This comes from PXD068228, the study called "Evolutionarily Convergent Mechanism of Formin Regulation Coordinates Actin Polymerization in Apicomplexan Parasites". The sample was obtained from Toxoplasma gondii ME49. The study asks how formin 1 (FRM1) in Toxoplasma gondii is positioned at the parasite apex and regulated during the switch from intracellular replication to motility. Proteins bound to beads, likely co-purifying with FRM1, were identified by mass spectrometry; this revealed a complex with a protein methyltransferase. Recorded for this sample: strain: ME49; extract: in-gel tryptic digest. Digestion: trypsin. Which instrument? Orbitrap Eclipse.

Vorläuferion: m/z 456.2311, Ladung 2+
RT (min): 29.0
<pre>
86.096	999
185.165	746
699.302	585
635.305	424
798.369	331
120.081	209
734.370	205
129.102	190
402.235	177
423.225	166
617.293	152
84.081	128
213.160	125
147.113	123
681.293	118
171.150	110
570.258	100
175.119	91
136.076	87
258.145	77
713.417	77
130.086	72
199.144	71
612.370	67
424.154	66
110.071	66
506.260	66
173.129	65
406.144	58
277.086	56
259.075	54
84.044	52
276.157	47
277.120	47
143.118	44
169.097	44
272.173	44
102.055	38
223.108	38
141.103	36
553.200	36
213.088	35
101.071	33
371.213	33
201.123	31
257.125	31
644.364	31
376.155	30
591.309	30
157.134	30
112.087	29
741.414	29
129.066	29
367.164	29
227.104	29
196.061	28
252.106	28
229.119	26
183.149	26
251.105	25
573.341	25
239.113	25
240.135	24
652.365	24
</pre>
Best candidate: LVEM(+15.99)FEK, confident
Calculated monoisotopic mass: 910.4470 Da
Error: +0.7 ppm
Explained intensity: 75%
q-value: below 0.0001
Observed mass: 910.448 Da
Ion assignments:
<pre>
86.096	999 [imm L/I]
185.165	746 [a2]
699.302	585 [y5]
635.305	424 [y5-CH4SO]
798.369	331 [y6]
120.081	209 [imm F]
734.370	205 [y6-CH4SO]
129.102	190 [y1-H2O]
402.235	177 [unknown]
423.225	166 [y3]
617.293	152 [unknown]
84.081	128 [imm K-NH3]
213.160	125 [b2]
147.113	123 [y1]
681.293	118 [y5-H2O]
171.150	110 [unknown]
570.258	100 [y4]
175.119	91 [unknown]
136.076	87 [unknown]
258.145	77 [y2-H2O]
713.417	77 [unknown]
130.086	72 [y1-NH3]
199.144	71 [unknown]
612.370	67 [unknown]
424.154	66 [int. EM(+15.99)F]
110.071	66 [unknown]
506.260	66 [y4-CH4SO]
173.129	65 [unknown]
406.144	58 [int. EM(+15.99)F-H2O]
277.086	56 [int. EM(+15.99)]
259.075	54 [int. EM(+15.99)-H2O]
84.044	52 [imm E-H2O]
276.157	47 [y2]
277.120	47 [y4-NH3^2]
143.118	44 [unknown]
169.097	44 [unknown]
272.173	44 [unknown]
102.055	38 [imm E]
223.108	38 [unknown]
141.103	36 [unknown]
553.200	36 [int. EM(+15.99)FE]
213.088	35 [unknown]
101.071	33 [unknown]
371.213	33 [unknown]
201.123	31 [int. VE-CO]
257.125	31 [unknown]
644.364	31 [unknown]
376.155	30 [int. VEM(+15.99)]
591.309	30 [unknown]
157.134	30 [unknown]
112.087	29 [unknown]
741.414	29 [unknown]
129.066	29 [unknown]
367.164	29 [unknown]
227.104	29 [unknown]
196.061	28 [unknown]
252.106	28 [unknown]
229.119	26 [int. VE]
183.149	26 [unknown]
251.105	25 [unknown]
573.341	25 [unknown]
239.113	25 [unknown]
240.135	24 [unknown]
652.365	24 [unknown]
</pre>